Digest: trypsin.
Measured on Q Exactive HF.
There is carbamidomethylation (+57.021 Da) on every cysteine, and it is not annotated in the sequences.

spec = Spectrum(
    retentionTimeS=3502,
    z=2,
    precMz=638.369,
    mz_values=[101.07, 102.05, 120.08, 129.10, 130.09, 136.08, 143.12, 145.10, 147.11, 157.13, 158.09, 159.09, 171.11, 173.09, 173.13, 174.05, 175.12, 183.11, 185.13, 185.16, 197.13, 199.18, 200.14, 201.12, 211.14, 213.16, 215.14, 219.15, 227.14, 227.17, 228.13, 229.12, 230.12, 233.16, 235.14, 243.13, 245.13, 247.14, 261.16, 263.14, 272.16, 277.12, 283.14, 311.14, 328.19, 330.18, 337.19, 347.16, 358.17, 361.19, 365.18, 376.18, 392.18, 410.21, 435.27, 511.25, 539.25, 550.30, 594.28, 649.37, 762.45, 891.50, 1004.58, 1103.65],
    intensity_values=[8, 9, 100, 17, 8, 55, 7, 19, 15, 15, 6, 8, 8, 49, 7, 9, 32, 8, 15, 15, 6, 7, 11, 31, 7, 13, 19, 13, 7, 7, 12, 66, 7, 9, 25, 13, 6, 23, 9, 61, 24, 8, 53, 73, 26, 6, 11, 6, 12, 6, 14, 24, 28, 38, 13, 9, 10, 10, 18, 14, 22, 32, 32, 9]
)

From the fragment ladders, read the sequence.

Charge 2+ and m/z 638.369 put the neutral mass of the precursor at 1274.723 Da.

From a start of water plus a proton (19.018), the y ions read from the C-terminal end:
y1 175.12: +156.10 = R
y3 435.27: +260.15 = perhaps F + L/I (order unknown)
y4 550.30: +115.03 = D
y5 649.37: +99.07 = V
y6 762.45: +113.08 = L/I
y7 891.50: +129.05 = possibly E
y8 1004.58: +113.08 = L/I
y9 1103.65: +99.07 = V
Step from the last y ion to MH+: 172.08 = perhaps A + T (order unknown)

Stepping through the b ions from the N-terminus, beginning from a proton (1.007):
b2 173.09: +172.08 = perhaps A + T (order unknown)
b3 272.16: +99.07 = V

From these steps alone: {172.08}VL{129.05}LVD{260.15}R. Leu and Ile weigh the same, so both are written L.

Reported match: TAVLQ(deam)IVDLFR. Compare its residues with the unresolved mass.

TA weighs 172.085, for the gap of 172.08.
Q(deam) weighs 129.043, for the gap of 129.05.
LF weighs 260.152, for the gap of 260.15.
Whole peptide: calculated 1274.723 Da, measured 1274.723.

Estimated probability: 0.99
Fragment matches:
immonium F 120.08
a2 145.10
y1-NH3 158.09
b2 173.09
y1 175.12
b3 272.16
internal IVD 328.19
internal DLF 376.18
y3 435.27
y4 550.30
y5 649.37
y6 762.45
y7 891.50
y8 1004.58
y9 1103.65